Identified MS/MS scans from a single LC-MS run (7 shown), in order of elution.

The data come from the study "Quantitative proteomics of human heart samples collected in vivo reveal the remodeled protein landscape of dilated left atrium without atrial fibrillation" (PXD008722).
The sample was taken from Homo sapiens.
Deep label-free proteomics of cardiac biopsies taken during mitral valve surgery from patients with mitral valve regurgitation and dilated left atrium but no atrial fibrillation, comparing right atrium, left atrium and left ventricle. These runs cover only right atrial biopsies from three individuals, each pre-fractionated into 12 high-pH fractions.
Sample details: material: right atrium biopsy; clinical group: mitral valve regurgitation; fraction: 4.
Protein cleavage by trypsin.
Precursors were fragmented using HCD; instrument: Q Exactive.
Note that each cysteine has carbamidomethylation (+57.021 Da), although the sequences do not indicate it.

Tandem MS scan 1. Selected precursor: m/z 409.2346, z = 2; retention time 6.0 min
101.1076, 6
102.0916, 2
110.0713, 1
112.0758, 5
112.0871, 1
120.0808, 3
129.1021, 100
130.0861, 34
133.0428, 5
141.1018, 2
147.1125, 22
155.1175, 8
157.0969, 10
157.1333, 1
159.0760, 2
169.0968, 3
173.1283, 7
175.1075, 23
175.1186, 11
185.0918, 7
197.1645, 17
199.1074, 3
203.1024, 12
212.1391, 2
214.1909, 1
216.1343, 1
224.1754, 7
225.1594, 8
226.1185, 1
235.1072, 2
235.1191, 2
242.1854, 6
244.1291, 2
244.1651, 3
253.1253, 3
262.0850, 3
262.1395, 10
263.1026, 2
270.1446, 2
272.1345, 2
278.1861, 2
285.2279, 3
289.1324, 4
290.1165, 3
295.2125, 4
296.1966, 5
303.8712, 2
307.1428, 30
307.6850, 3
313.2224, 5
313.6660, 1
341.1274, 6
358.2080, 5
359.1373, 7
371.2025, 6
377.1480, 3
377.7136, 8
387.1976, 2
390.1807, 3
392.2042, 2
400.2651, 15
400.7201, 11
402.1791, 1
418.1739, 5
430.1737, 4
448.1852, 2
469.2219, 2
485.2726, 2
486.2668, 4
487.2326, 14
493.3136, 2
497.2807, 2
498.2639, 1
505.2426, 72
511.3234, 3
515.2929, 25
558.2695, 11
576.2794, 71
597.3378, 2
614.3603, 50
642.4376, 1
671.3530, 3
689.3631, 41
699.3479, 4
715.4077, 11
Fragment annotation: 101.1076 a1, 129.1021 y1-H2O, 130.0861 y1-NH3, 133.0428 immonium C(cam), 141.1018 int(AP-CO), 147.1125 y1, 169.0968 int(AP), 199.1074 int(PT), 214.1909 a2, 224.1754 b2-H2O, 225.1594 b2-NH3, 242.1854 b2, 253.1253 y4++, 262.0850 int(TC), 270.1446 int(APT), 285.2279 a3, 289.1324 y2-H2O, 290.1165 y2-NH3, 295.2125 b3-H2O, 296.1966 b3-NH3, 307.1428 y2, 313.2224 b3, 341.1274 int(PTC-H2O), 359.1373 int(PTC), 390.1807 y3-H2O, 400.7201 p-NH3++, 430.1737 int(APTC), 487.2326 y4-H2O, 493.3136 b5-H2O, 505.2426 y4, 511.3234 b5, 558.2695 y5-H2O, 576.2794 y5, 671.3530 b6, 689.3631 y6
Match: KLAPTCK
Conf.: 0.99

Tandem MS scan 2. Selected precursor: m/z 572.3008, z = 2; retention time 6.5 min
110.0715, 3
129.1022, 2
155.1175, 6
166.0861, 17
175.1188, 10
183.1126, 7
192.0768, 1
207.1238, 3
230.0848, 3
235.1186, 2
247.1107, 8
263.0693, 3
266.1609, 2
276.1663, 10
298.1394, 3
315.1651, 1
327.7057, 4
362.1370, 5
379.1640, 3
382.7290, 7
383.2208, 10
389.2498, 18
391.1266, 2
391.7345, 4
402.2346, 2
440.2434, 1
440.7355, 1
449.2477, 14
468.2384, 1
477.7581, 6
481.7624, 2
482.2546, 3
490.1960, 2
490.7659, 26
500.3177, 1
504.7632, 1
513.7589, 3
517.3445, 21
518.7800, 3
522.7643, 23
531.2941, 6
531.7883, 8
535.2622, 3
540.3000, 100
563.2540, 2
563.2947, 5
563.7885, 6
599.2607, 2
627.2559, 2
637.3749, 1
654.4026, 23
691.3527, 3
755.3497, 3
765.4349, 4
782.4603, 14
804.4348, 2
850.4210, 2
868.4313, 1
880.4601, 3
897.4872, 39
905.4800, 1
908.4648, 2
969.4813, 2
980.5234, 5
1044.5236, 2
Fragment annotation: 110.0715 immonium H, 175.1188 y1, 183.1126 b2-CH4SO, 247.1107 b2, 263.0693 int(M[Oxidation]D), 266.1609 int(HK), 276.1663 y2, 298.1394 b3-CH4SO, 327.7057 y5++, 362.1370 b3, 382.7290 y6-H2O++, 383.2208 y6-NH3++, 389.2498 y3, 391.1266 int(M[Oxidation]DQ), 391.7345 y6++, 440.2434 y7-H2O++, 440.7355 y7-NH3++, 449.2477 y7++, 490.1960 b4, 490.7659 y8-CH4SO++, 500.3177 y4-NH3, 513.7589 y8-H2O++, 517.3445 y4, 522.7643 y8++, 540.3000 p-CH4SO++, 563.2540 b5-CH4SO, 563.2947 p-H2O++, 563.7885 p-NH3++, 599.2607 a5, 627.2559 b5, 637.3749 y5-NH3, 654.4026 y5, 691.3527 b6-CH4SO, 755.3497 b6, 765.4349 y6-NH3, 782.4603 y6, 804.4348 b7-CH4SO, 850.4210 b7-H2O, 868.4313 b7, 880.4601 y7-NH3, 897.4872 y7, 905.4800 b8-CH4SO, 969.4813 b8, 980.5234 y8-CH4SO, 1044.5236 y8
Match: VM[Oxidation]DQHKLTR
Conf.: 0.99

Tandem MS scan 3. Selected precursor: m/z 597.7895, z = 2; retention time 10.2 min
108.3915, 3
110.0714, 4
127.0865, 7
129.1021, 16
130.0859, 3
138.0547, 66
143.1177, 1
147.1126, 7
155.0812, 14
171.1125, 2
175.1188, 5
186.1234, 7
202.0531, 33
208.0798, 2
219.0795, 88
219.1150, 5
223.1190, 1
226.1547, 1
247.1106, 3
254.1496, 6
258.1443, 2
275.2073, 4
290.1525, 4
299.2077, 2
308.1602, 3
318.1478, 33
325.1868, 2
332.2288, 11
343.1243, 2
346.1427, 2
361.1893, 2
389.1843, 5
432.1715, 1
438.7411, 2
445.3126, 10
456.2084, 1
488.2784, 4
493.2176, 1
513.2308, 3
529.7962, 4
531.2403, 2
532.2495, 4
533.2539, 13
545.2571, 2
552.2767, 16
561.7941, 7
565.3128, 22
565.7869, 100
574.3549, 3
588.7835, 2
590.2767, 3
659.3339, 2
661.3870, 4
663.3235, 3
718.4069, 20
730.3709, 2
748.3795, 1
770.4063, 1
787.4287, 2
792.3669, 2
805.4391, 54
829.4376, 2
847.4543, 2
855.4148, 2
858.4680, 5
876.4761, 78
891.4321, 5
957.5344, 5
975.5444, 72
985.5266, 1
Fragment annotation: 175.1188 y1, 493.2176 y4, 532.2495 b4, 565.7869 p-CH4SO++, 588.7835 p-H2O++, 663.3235 y6, 792.3669 y7, 855.4148 b8-CH4SO, 891.4321 y8
Match: M[Oxidation]RVEAVGCTR
Conf.: 0.90
Likely co-fragmented peptide: AM[Oxidation]VASGSELGKK (2+), giving 147.1126 y1, 219.0795 b2, 275.2073 y2, 318.1478 b3, 332.2288 y3, 389.1843 b4, 445.3126 y4, 574.3549 y5, 661.3870 y6, 718.4069 y7, 805.4391 y8, 876.4761 y9, 975.5444 y10

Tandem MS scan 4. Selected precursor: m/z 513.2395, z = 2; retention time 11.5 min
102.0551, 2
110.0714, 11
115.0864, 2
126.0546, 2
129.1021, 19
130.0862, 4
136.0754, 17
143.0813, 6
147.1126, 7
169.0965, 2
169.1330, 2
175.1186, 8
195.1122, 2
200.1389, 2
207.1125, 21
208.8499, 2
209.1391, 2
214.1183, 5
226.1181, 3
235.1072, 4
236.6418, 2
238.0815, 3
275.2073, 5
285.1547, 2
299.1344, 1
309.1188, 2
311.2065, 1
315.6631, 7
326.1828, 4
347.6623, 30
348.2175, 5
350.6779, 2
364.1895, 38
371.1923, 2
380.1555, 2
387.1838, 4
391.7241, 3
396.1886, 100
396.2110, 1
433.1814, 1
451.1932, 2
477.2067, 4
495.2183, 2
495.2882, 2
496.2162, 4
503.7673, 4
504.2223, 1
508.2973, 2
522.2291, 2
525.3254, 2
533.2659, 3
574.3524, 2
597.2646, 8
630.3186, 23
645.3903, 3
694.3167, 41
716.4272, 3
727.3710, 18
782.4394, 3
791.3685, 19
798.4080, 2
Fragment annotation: 136.0754 immonium Y, 175.1186 y1, 195.1122 int(PP), 207.1125 a2, 235.1072 b2, 299.1344 y5++, 315.6631 y6-CH4SO++, 347.6623 y6++, 364.1895 y7-CH4SO++, 387.1838 y7-H2O++, 396.1886 y7++, 496.2162 y4, 533.2659 y5-CH4SO, 597.2646 y5, 630.3186 y6-CH4SO, 694.3167 y6, 727.3710 y7-CH4SO, 791.3685 y7
Match: AYPPTSM[Oxidation]SR
Conf.: 0.95

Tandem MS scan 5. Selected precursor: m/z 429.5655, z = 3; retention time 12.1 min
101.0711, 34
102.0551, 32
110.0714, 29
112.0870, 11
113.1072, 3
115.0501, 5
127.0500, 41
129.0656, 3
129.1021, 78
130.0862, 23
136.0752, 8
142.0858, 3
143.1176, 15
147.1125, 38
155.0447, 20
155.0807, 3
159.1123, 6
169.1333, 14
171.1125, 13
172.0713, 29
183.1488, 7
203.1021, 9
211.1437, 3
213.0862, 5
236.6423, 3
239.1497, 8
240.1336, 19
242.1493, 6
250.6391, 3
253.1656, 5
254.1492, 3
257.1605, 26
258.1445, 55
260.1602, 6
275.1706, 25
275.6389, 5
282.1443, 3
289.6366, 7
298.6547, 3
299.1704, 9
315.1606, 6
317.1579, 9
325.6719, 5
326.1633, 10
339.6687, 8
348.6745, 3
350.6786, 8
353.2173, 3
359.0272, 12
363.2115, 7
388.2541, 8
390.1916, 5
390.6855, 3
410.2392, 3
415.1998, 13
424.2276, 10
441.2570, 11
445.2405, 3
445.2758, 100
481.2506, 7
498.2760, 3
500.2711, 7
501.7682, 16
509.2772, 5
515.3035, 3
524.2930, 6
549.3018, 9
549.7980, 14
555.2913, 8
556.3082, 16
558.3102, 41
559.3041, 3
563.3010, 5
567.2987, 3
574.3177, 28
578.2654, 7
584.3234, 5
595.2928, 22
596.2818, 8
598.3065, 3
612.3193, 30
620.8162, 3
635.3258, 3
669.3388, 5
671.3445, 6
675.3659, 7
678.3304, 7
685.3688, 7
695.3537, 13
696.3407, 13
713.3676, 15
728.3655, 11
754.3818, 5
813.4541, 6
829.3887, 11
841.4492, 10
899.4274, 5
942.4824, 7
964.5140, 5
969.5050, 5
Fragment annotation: 101.0711 immonium Q, 102.0551 immonium E, 112.0870 immonium R-NH3, 129.1021 y1-H2O, 130.0862 y1-NH3, 143.1176 int(GL-CO), 147.1125 y1, 155.0447 b2-NH3, 171.1125 int(GL), 172.0713 b2, 242.1493 int(LQ), 257.1605 a3, 258.1445 y2-NH3, 275.1706 y2, 299.1704 int(GLQ), 348.6745 b7-NH3++, 388.2541 y3, 424.2276 b4-NH3, 441.2570 b4, 445.2758 y4, 481.2506 b5-NH3, 498.2760 b5, 501.7682 y9++, 549.3018 y10-H2O++, 549.7980 y10-NH3++, 556.3082 y5-H2O, 558.3102 y10++, 574.3177 y5, 584.3234 a6, 595.2928 b6-NH3, 612.3193 b6, 675.3659 y6, 685.3688 a7, 695.3537 b7-H2O, 696.3407 b7-NH3, 713.3676 b7, 899.4274 b9
Match: GNLRGNTEGLQK
Conf.: 0.99

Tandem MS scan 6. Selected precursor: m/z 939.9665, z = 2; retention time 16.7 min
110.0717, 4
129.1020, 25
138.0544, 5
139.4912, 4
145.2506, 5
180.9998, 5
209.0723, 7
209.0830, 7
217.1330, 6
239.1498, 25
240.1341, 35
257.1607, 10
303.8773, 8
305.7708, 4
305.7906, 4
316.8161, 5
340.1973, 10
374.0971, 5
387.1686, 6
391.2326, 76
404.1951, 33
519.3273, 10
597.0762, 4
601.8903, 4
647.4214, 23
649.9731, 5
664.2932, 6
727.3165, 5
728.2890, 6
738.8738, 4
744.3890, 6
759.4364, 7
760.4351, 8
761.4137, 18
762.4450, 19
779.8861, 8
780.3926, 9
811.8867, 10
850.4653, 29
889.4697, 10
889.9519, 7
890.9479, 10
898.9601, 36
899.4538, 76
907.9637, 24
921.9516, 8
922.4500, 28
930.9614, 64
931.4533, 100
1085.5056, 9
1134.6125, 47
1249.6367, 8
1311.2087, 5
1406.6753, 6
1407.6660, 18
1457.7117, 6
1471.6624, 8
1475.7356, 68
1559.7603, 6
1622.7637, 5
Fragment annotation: 129.1020 y1-H2O, 239.1498 b2-H2O, 240.1341 b2-NH3, 257.1607 b2, 340.1973 b3-CH4SO, 387.1686 b3-NH3, 391.2326 y3, 404.1951 b3, 519.3273 y4, 647.4214 y5, 728.2890 b6-NH3, 762.4450 y6, 779.8861 y14-CH4SO++, 780.3926 y14-CH4SO++ iso1, 811.8867 y14++, 907.9637 p-CH4SO++, 930.9614 p-H2O++, 931.4533 p-NH3++, 1134.6125 y10, 1249.6367 y11, 1457.7117 y13-H2O, 1471.6624 b13-NH3, 1475.7356 y13, 1622.7637 y14
Match: QKM[Oxidation]PEDGLSDDKKPFK
Conf.: 0.99

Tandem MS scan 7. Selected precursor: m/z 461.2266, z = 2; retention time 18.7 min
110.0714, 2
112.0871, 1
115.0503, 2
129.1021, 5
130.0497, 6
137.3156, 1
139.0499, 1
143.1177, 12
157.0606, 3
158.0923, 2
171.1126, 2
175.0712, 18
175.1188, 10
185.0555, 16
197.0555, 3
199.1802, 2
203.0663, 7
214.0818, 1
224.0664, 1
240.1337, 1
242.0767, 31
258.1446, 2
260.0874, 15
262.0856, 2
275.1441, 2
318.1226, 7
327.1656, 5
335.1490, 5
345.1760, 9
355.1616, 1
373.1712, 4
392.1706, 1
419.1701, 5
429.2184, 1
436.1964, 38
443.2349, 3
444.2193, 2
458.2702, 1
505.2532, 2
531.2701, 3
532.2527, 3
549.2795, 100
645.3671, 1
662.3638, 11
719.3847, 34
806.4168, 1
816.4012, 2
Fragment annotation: 112.0871 immonium R-NH3, 143.1177 int(GI-CO), 158.0923 y1-NH3, 171.1126 int(GI), 175.0712 a2, 175.1188 y1, 185.0555 b2-H2O, 203.0663 b2, 240.1337 int(SGI-H2O), 242.0767 b3-H2O, 258.1446 int(SGI), 260.0874 b3, 262.0856 int(TC), 275.1441 y4++, 318.1226 y2-NH3, 335.1490 y2, 345.1760 a4, 355.1616 b4-H2O, 373.1712 b4, 419.1701 y3-NH3, 436.1964 y3, 531.2701 y4-H2O, 532.2527 y4-NH3, 549.2795 y4, 662.3638 y5, 719.3847 y6, 806.4168 y7
Match: DSGIITCR
Conf.: 0.99